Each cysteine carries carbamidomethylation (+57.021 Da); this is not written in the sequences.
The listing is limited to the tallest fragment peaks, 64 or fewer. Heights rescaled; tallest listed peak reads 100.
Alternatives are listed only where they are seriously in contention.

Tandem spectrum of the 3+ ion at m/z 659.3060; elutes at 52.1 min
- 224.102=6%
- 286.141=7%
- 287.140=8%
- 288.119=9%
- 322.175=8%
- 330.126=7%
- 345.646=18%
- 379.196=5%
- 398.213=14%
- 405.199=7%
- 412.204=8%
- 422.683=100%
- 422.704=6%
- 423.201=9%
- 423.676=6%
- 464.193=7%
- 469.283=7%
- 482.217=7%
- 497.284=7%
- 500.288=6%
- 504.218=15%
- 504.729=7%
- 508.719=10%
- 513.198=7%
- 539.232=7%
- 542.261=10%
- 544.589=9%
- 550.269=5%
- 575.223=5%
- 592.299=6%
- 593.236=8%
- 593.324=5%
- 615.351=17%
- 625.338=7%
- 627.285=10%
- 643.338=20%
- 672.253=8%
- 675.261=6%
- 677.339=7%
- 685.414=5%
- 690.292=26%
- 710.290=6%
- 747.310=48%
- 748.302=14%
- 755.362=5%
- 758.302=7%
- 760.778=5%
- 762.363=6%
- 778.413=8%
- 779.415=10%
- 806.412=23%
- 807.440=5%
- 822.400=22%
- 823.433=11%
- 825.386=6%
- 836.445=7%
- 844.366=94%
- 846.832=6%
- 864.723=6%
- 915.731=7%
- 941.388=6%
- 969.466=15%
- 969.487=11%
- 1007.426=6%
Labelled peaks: 464.193 (y3), 593.236 (y4), 690.292 (y5), 345.646 (y5^2), 747.310 (y6), 844.366 (y7), 422.683 (y7^2), 1007.426 (y8), 504.218 (y8^2), 627.285 (y10^2), 825.386 (y14^2), 822.400 (b7), 969.466 (b8), 575.223 (y4-H2O), 288.119 (y4-H2O^2), 286.141 (GEV internal)
Putative peptide: YYPLGEVFYPGPECER
Confidence: 99%
Monoisotopic mass: 1974.8822 Da
Explained intensity: 50%
Bonds covered: 9 of 15
Observed mass: 1974.896 Da

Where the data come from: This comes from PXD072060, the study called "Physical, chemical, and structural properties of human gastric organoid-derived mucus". The study's record names Homo sapiens and Sus scrofa domesticus. Protein digestion was performed with trypsin. Instrument | Bruker Daltonics timsTOF series.